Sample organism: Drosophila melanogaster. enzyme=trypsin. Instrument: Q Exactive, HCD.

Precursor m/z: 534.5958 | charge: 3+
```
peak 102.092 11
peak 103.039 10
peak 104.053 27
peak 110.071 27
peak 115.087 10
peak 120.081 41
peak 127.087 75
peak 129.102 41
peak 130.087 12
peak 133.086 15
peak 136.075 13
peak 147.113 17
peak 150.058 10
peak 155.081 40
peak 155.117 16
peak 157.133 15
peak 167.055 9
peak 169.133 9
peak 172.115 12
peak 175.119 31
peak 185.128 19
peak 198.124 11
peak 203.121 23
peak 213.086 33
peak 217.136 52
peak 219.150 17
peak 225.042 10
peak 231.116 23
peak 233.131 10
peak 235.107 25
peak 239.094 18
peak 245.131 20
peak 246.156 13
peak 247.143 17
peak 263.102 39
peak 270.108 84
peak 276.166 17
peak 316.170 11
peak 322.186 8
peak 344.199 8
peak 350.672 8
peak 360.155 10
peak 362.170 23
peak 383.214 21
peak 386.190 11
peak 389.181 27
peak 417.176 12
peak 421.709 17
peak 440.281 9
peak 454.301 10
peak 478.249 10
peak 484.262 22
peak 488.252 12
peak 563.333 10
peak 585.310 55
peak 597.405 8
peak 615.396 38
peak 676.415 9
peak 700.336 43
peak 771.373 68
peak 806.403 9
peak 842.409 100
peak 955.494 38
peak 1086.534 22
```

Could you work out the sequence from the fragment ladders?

The neutral mass of the precursor (m/z 534.5958, 3+) is 1600.766 Da.

Series: y; read from: C-terminus; start: water plus a proton (19.018):
y1 175.119: +156.101 = R
y2 246.156: +71.037 = A
y3 383.214: +137.058 = H
y4 484.262: +101.048 = T
y5 585.310: +101.048 = T
y6 700.336: +115.026 = D
y7 771.373: +71.037 = A
y8 842.409: +71.036 = A
y9 955.494: +113.085 = L/I
y10 1086.534: +131.040 = M
From the final y ion to the whole peptide (MH+): 515.24 = an open gap

b ladder from the N-terminus, baseline proton = 1.007:
b2 155.081: +154.074 = possibly G + P
b3 270.108: +115.027 = D
b4 417.176: +147.068 = F

b 417.176 plus y 1086.534 differs from the neutral mass plus two protons by 99.07 = V

What the steps support is [gap 154.074]DFVMLAADTTHAR; they leave the rest open. I and L are not distinguished.

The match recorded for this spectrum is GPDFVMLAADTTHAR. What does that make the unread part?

154.074 Da is GP, whose residues add up to 154.074.
The whole peptide comes to 1600.767 Da, against 1600.766 measured.

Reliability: 99%
Labelled peaks: {"104.053": "M immonium", "110.071": "H immonium", "120.081": "F immonium", "127.087": "a2", "155.081": "b2", "157.133": "int LA-28", "175.119": "y1", "185.128": "int LA", "203.121": "int VM-28", "213.086": "int PD", "217.136": "int ML-28", "219.150": "int FV-28", "231.116": "int VM", "235.107": "int DF-28", "245.131": "int ML", "246.156": "y2", "247.143": "int FV", "263.102": "int DF", "270.108": "b3", "316.170": "int MLA", "344.199": "int VML", "350.672": "y6^2", "360.155": "int PDF", "362.170": "int DFV", "383.214": "y3", "386.190": "y7^2", "389.181": "a4", "417.176": "b4", "421.709": "y8^2", "478.249": "y9^2", "484.262": "y4", "585.310": "y5", "700.336": "y6", "771.373": "y7", "842.409": "y8", "955.494": "y9", "1086.534": "y10"}